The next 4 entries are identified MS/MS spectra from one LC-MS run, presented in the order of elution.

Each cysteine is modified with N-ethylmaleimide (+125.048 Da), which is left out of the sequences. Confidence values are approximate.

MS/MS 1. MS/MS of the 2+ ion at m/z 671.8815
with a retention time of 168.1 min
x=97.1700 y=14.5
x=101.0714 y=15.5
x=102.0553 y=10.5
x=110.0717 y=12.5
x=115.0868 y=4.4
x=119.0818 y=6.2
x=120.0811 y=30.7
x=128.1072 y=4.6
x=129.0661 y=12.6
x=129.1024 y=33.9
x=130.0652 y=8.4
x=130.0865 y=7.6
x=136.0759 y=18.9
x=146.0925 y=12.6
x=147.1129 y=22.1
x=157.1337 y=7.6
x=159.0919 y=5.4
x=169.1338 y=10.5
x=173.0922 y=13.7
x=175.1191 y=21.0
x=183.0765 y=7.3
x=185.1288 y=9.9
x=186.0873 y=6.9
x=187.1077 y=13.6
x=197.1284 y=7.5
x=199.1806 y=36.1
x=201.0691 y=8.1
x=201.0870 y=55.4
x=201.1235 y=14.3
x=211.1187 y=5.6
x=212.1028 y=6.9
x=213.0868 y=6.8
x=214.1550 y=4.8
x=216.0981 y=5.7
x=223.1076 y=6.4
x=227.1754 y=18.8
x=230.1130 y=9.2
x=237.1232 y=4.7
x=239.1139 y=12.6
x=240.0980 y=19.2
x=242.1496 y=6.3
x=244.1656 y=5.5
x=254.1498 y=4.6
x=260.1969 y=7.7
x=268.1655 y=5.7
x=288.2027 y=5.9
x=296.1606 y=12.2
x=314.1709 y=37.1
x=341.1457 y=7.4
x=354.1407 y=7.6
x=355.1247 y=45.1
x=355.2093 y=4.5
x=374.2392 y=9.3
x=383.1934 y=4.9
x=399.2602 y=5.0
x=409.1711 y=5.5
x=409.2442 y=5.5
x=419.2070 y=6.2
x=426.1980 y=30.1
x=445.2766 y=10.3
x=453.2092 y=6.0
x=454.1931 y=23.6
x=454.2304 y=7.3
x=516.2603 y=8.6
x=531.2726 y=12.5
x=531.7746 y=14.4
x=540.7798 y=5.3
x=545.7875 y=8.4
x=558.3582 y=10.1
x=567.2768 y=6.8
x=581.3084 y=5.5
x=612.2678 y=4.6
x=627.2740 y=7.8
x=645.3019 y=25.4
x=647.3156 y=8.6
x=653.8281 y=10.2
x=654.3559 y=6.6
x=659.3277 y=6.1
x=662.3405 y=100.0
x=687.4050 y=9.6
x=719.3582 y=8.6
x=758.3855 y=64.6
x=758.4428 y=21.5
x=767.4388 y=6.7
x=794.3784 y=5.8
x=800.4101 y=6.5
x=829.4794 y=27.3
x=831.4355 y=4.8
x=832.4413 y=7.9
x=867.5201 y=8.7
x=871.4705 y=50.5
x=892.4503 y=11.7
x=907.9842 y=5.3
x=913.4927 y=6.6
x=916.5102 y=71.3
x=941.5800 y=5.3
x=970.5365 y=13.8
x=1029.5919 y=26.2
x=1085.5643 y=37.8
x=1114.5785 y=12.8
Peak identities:
mz,ion
102.0553,a1
129.1024,y1-H2O
130.0865,y1-NH3
147.1129,y1
173.0922,a2
183.0765,b2-H2O
201.0870,b2
212.1028,internal SAA-H2O
230.1130,internal SAA
260.1969,y2
296.1606,b3-H2O
314.1709,b3
374.2392,y3
409.2442,b4-H2O
445.2766,y4
558.3582,y5
687.4050,y6
758.4428,y7
829.4794,y8
916.5102,y9
1029.5919,y10
Hits:
1. EALLSAAQ[Deamidated]LANLK 99%
Molecular formula: C59H103N15O20

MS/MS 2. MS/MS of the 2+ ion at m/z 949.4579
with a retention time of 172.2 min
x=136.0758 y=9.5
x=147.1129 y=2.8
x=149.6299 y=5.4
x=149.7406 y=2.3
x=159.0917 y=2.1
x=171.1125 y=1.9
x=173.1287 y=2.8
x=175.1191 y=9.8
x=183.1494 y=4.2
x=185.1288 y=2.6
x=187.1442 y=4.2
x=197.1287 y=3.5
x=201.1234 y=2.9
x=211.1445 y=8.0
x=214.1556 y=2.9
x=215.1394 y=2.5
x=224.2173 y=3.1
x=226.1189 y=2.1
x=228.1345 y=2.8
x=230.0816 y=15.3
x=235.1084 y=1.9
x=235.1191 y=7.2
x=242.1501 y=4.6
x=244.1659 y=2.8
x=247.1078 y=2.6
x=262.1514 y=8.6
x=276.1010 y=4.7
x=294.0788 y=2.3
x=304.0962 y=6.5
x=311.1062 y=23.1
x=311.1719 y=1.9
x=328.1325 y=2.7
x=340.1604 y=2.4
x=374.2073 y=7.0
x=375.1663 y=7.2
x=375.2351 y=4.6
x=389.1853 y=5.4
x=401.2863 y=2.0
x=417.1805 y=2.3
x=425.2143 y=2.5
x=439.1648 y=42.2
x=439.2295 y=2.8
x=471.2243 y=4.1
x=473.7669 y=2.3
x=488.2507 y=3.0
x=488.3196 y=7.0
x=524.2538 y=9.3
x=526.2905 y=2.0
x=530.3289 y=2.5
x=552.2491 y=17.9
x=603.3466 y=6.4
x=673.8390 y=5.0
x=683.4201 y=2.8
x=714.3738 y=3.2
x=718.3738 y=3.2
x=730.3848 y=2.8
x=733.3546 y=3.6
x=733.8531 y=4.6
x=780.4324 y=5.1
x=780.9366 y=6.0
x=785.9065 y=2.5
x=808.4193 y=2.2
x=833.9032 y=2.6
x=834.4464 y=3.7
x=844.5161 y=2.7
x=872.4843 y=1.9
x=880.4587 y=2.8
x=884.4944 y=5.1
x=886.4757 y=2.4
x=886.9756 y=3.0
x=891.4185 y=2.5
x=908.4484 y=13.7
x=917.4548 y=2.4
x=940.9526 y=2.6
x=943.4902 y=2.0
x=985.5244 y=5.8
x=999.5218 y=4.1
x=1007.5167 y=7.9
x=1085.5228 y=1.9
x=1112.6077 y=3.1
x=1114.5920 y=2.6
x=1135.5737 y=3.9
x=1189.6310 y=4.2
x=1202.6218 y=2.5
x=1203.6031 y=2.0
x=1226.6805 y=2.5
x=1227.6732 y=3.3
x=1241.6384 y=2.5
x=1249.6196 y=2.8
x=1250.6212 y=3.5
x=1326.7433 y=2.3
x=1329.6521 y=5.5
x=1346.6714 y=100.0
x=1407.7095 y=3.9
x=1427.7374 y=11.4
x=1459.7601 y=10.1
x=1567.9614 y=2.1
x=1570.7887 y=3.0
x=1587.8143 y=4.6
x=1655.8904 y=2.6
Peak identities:
mz,ion
136.0758,immonium Y
159.0917,immonium W
173.1287,internal IS-CO
175.1191,y1
183.1494,internal LP-CO
201.1234,internal IS
211.1445,internal LP
214.1556,internal QL-CO
228.1345,internal QV
242.1501,internal QL
247.1078,b2-CH4SO
262.1514,y2
276.1010,internal M[Oxidation]Q
311.1062,b2
340.1604,internal PNQ
375.1663,b3-CH4SO
375.2351,y3
389.1853,internal M[Oxidation]QL
439.1648,b3
439.2295,internal PNQV
488.2507,b4-CH4SO
488.3196,y4
524.2538,a4
552.2491,b4
603.3466,y5
673.8390,y11^2+
718.3738,y6
730.3848,y12^2+
908.4484,y7
917.4548,parent-CH4SO^2+
940.9526,parent-NH3^2+
1007.5167,y8
1135.5737,y9
1249.6196,y10
1250.6212,y10 iso1
1329.6521,y11-NH3
1346.6714,y11
1459.7601,y12
1570.7887,y13-NH3
1587.8143,y13
Hits:
1. YM[Oxidation]QLPNQVW[Trp->Kynurenin]DDIISR 90%
Molecular formula: C83H128N22O27S

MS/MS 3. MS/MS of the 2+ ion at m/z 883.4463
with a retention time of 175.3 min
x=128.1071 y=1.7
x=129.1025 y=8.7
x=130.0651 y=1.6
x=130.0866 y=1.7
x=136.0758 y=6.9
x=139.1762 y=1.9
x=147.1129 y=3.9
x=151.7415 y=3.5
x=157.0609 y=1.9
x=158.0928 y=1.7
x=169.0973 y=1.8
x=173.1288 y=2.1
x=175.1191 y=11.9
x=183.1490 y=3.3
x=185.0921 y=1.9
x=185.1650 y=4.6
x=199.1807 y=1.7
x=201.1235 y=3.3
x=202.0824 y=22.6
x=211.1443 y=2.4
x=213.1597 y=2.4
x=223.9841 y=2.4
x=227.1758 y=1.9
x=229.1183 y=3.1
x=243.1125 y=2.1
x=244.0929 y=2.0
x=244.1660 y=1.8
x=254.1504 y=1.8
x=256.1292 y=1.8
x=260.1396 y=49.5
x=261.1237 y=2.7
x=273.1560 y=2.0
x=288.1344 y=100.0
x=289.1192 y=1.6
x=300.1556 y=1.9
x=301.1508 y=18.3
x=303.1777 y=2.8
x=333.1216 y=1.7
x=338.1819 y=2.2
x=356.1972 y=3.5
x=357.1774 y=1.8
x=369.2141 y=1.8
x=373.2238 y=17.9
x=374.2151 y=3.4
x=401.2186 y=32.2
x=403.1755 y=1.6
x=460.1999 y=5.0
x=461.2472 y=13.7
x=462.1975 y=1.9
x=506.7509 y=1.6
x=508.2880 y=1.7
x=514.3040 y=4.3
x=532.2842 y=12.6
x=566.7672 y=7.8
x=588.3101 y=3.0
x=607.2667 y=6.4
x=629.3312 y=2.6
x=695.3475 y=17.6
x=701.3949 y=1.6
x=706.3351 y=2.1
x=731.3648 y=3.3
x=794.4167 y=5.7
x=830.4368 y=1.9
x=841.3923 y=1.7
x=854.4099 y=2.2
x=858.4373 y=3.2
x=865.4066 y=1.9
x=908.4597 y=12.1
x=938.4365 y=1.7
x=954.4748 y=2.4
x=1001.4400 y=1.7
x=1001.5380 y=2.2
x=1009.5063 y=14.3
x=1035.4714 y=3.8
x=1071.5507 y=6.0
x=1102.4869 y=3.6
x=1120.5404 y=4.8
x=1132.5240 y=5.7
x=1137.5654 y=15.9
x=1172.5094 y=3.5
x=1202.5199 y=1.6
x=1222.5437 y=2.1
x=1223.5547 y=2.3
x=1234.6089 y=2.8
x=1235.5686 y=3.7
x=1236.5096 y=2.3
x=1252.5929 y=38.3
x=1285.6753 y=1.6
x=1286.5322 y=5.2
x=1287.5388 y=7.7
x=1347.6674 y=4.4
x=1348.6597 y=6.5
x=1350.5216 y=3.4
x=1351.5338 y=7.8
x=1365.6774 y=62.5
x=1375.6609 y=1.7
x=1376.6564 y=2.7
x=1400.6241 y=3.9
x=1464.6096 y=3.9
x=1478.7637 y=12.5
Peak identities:
mz,ion
136.0758,immonium Y
158.0928,y1-NH3
175.1191,y1
199.1807,internal IL-CO
201.1235,internal LD-CO
227.1758,internal IL
229.1183,internal LD
244.0929,internal DQ
260.1396,a2
288.1344,b2
303.1777,y2
357.1774,internal LDQ
373.2238,a3
374.2151,y3
401.2186,b3
461.2472,y4
514.3040,b4
532.2842,y5
629.3312,b5
695.3475,y6
731.3648,y13-NH3^2+
794.4167,y7
830.4368,a7
858.4373,b7
908.4597,y8
954.4748,b8-H2O
1009.5063,y9
1071.5507,b9
1120.5404,y10-NH3
1137.5654,y10
1234.6089,b10
1235.5686,y11-NH3
1252.5929,y11
1347.6674,y12-H2O
1348.6597,y12-NH3
1365.6774,y12
1375.6609,b12-NH3
1376.6564,b12-NH3 iso1
1478.7637,y13
Hits:
1. [Delta:H(2)C(2)]-NFILDQTNVYASAQR 90%

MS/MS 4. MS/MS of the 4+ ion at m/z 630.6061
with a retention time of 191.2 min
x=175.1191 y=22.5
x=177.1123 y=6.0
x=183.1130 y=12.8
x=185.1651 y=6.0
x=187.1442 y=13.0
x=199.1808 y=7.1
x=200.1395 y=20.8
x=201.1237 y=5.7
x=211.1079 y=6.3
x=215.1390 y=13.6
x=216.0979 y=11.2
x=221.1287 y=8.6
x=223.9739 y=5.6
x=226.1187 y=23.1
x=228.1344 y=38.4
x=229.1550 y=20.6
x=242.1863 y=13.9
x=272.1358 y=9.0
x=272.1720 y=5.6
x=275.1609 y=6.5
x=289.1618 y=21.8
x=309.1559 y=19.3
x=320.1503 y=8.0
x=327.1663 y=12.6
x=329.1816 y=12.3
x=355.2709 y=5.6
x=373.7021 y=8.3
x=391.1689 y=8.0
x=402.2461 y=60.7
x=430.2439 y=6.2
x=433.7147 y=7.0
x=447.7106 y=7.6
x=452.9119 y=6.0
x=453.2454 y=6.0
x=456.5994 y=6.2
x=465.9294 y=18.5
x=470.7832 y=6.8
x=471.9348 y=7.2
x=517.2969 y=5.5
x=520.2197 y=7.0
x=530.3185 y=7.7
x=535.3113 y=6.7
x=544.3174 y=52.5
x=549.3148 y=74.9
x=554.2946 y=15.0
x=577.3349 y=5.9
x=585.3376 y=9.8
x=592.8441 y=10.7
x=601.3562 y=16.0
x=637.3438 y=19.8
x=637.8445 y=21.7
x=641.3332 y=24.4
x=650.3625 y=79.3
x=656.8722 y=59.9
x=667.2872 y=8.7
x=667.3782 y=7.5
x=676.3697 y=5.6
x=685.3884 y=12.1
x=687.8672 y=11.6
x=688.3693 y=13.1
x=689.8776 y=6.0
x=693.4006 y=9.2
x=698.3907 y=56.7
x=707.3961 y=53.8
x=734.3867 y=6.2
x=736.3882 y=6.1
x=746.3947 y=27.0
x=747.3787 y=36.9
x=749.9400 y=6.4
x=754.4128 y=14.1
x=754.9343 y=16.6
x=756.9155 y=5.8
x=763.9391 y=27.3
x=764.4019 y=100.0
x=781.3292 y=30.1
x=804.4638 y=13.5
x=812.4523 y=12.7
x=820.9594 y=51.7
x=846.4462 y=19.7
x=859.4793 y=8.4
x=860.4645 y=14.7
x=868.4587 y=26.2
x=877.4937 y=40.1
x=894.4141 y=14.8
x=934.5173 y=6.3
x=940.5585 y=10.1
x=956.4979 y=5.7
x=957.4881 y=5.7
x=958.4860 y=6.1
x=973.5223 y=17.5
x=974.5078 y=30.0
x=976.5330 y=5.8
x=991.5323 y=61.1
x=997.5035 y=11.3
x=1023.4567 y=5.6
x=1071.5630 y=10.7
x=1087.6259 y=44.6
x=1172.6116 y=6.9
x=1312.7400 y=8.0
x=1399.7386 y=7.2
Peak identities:
mz,ion
175.1191,y1
183.1130,internal VT-H2O
187.1442,internal TL-CO
200.1395,internal LN-CO
201.1237,internal VT
215.1390,internal TL
216.0979,internal NT
226.1187,internal PQ
228.1344,internal LN
242.1863,b2
272.1358,y2-NH3
275.1609,y4^2+
289.1618,y2
309.1559,internal PQT-H2O
327.1663,internal PQT
329.1816,internal TLN
355.2709,b3
373.7021,y6-H2O^2+
402.2461,y3
430.2439,y7-H2O^2+
470.7832,b8^2+
471.9348,b12^3+
535.3113,b9-H2O^2+
544.3174,b9^2+
549.3148,y4
554.2946,internal PQTLN
585.3376,b15^3+
592.8441,b10^2+
650.3625,y5
656.8722,b11^2+
667.3782,internal PQTLNL
698.3907,b12-H2O^2+
707.3961,b12^2+
746.3947,y6-H2O
747.3787,y6-NH3
754.9343,b13-H2O^2+
763.9391,b13^2+
764.4019,y6
812.4523,b14-NH3^2+
820.9594,b14^2+
859.4793,y7-H2O
860.4645,y7-NH3
877.4937,y7
934.5173,b16^2+
940.5585,b8
973.5223,y8-H2O
974.5078,y8-NH3
976.5330,b17-NH3^2+
991.5323,y8
1087.6259,b9
1312.7400,b11
Hits:
1. IKLNDRVTFPQTLNLNTFINR with an M+2 precursor 99%
Molecular formula: C113H185N33O32

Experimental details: The sample material stems from Drosophila melanogaster. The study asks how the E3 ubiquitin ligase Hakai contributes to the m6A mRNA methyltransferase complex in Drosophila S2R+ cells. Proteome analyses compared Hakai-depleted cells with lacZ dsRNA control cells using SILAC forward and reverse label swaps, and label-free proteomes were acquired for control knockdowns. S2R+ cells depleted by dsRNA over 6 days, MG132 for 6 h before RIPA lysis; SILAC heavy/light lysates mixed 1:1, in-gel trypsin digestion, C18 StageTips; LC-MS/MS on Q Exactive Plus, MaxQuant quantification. The sample: strain: S2R+; material: cells; genotype: control knockdown (lacZ dsRNA). Digestion of the proteins employed trypsin. Spectra from Q Exactive Plus, fragmentation method HCD.